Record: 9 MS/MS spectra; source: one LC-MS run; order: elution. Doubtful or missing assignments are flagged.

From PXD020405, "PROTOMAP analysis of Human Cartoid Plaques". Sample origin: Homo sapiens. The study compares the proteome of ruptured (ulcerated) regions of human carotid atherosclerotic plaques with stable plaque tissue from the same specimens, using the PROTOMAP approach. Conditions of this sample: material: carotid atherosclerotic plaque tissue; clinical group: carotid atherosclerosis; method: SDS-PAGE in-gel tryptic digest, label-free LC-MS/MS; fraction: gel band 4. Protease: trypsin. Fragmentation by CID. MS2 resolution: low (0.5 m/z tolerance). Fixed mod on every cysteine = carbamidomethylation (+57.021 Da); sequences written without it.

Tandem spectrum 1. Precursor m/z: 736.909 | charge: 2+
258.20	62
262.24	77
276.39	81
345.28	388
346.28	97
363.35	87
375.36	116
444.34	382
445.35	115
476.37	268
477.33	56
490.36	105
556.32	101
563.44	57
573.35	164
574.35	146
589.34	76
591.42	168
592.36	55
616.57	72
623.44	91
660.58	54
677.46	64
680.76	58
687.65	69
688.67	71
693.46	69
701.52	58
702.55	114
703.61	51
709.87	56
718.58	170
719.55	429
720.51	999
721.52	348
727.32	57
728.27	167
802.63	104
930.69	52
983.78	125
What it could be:
* LGATAEKAAAVGTANK (90%)
Molecular formula: C62H109N19O22 | Calculated mass: 1471.7995 Da | Bond coverage: 7 of 15 | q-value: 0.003
Fragment matches: 728.27 [prec-H2O++] | 983.78 [b11] | 490.36 [y5] | 802.63 [y9] | 589.34 [y6] | 616.57 [y13++] | 680.76 [y15++] | 660.58 [y7] | 930.69 [y10]

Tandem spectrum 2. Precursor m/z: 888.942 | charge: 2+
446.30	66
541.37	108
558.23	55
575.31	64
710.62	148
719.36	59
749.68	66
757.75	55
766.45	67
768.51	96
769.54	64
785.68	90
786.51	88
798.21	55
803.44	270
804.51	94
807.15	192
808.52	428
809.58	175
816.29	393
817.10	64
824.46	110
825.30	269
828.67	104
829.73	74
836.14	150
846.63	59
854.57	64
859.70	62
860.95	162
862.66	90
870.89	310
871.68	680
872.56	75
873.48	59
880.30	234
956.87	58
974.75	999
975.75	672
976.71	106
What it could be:
* EVENSEDPKFREAVK (99%)
Molecular formula: C76H121N21O28 | Calculated mass: 1775.8690 Da | Bond coverage: 5 of 14 | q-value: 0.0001
Fragment matches: 974.75 [y8] | 975.75 [y8 isotope] | 816.29 [b14++] | 803.44 [b7] | 710.62 [y12++] | 824.46 [y14++] | 541.37 [b5-H2O] | 804.51 [b7 isotope] | 446.30 [y4]

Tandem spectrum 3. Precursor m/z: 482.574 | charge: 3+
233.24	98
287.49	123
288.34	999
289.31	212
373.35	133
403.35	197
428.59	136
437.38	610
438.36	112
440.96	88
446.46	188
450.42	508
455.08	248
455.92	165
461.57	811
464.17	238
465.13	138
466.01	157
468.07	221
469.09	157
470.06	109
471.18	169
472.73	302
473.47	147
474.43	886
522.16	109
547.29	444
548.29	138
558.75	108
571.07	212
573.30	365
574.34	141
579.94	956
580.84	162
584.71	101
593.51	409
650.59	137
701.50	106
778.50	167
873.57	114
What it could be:
* TWGDLGAAAGGGTPSK (55%)
Fragment matches: 288.34 [b2] | 579.94 [y14++] | 437.38 [y11++] | 450.42 [b10++] | 573.30 [b5] | 574.34 [b5 isotope] | 650.59 [b15++] | 373.35 [y9++] | 873.57 [y11] | 558.75 [b13++] | 701.50 [b7]

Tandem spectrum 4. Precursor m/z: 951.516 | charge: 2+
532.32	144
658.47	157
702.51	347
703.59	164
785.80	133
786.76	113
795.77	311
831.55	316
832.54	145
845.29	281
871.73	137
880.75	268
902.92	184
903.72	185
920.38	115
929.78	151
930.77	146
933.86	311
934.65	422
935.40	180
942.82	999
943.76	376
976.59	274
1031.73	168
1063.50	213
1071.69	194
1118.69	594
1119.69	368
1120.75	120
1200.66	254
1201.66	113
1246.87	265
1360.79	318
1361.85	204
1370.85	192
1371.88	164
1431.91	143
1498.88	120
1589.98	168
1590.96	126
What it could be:
* AAAVGTANKSTVEGIQASVK (99%)
Molecular formula: C80H140N24O29 | Calculated mass: 1901.0218 Da | Bond coverage: 12 of 19 | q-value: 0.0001
Fragment matches: 942.82 [prec-H2O++] | 1118.69 [y11] | 1119.69 [y11 isotope] | 702.51 [y7] | 1360.79 [y13] | 831.55 [y8] | 795.77 [y16++] | 845.29 [y17++] | 880.75 [y18++] | 1246.87 [y12] | 1200.66 [b13] | 1361.85 [y13 isotope] | 1071.69 [b12] | 1370.85 [b15] | 1031.73 [y10] | 1589.98 [y16] | 703.59 [y7 isotope] | 1371.88 [b15 isotope] | 832.54 [y8 isotope] | 532.32 [y5] | 1431.91 [y14] | 871.73 [y18-H2O++ or b10] | 1590.96 [y16 isotope] | 1498.88 [b16] | 1201.66 [b13 isotope]

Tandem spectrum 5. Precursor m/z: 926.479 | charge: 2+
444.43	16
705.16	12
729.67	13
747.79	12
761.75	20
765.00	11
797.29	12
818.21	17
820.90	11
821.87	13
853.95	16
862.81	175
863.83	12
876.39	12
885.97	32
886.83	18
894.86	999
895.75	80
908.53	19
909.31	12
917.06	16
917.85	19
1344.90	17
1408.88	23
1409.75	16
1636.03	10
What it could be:
* LANVM[+15.9949]M[+15.9949]GPYRQDLLAK (60%)
Fragment matches: 1408.88 [b12] | 1409.75 [b12 isotope]

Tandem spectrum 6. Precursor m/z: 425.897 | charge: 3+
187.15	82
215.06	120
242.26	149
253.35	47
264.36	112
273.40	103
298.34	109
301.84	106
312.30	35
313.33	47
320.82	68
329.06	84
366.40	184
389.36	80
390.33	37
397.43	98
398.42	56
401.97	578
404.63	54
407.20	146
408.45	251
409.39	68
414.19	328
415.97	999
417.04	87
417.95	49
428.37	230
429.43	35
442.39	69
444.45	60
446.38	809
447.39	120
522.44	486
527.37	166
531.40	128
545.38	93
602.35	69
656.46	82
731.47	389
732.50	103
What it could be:
* TLNICEVGTIR (99%)
Molecular formula: C53H94N16O18S | Calculated mass: 1274.6653 Da | Bond coverage: 6 of 10 | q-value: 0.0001
Fragment matches: 415.97 [b7++] | 446.38 [y4] | 522.44 [y9-H2O++] | 731.47 [b6] | 428.37 [y4-H2O] | 366.40 [b6++] | 531.40 [y9++] | 447.39 [y4 isotope] | 215.06 [b2] | 264.36 [y5-H2O++] | 301.84 [b5++] | 732.50 [b6 isotope] | 273.40 [y5++] | 545.38 [y5] | 329.06 [b3 or y6-H2O++] | 187.15 [a2] | 389.36 [y3] | 442.39 [b4] | 602.35 [b5] | 444.45 [b8++] | 429.43 [y4-H2O isotope] | 312.30 [b3-NH3]

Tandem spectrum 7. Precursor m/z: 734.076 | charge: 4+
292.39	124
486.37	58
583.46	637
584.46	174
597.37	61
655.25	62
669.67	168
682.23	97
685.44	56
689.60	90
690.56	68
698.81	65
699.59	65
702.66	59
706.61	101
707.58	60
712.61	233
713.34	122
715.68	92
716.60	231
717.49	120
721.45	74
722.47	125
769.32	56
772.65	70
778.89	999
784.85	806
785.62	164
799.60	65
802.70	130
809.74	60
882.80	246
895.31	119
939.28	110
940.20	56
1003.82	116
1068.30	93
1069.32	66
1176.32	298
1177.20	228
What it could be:
* RCECHAGYVGDGLQCLEESEPPVDR (90%)
Molecular formula: C119H185N37O44S3 | Calculated mass: 2932.2538 Da | Bond coverage: 8 of 24 | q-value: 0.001
Fragment matches: 583.46 [y5] | 1176.32 [b20++] | 882.80 [b15++] | 712.61 [b18+++ or y6] | 584.46 [y5 isotope] | 669.67 [b17+++] | 802.70 [b14++] | 292.39 [y5++] | 1003.82 [b17++] | 939.28 [b16++] | 682.23 [b12++] | 1068.30 [b18++] | 799.60 [y7] | 486.37 [y4]

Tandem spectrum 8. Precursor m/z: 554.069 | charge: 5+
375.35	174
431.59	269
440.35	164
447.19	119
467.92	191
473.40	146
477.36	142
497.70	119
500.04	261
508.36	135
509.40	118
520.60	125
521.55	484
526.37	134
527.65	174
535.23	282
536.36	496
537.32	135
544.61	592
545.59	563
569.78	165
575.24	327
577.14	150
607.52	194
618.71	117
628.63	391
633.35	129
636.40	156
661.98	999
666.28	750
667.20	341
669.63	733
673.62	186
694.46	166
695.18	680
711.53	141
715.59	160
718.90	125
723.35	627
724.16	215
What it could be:
* VHSPSGALEECYVTEIDQDKYAVR (90%)
Molecular formula: C119H184N32O42S | Calculated mass: 2765.2967 Da | Bond coverage: 3 of 23 | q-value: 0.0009
Fragment matches: 666.28 [b12++] | 375.35 [b8++] | 715.59 [b13++] | 636.40 [y5 or b7] | 508.36 [y4 or b5] | 718.90 [y12++]

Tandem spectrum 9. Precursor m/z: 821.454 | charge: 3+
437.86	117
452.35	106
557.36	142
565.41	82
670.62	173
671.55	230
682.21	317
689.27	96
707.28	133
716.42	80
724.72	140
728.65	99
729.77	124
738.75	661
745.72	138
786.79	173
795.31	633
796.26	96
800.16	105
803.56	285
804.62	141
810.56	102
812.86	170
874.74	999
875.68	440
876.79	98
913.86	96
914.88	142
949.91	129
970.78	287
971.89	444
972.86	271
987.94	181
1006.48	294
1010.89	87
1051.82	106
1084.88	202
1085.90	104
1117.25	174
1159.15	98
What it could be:
* VMLVNSM[+15.9949]NTVKELLPVLISAM[+15.9949]K (70%)
* VM[+15.9949]LVNSMNTVKELLPVLISAM[+15.9949]K (20%)
Fragment matches (best match): 874.74 [y8] | 738.75 [b13++] | 795.31 [b14++] | 875.68 [y8 isotope] | 682.21 [b12++] | 1006.48 [b9 or b18++] | 970.78 [y9-NH3] | 987.94 [y9] | 557.36 [b5] | 707.28 [y19+++] | 949.91 [b17++] | 437.86 [y8++] | 452.35 [y4] | 1010.89 [y18++] | 565.41 [y5]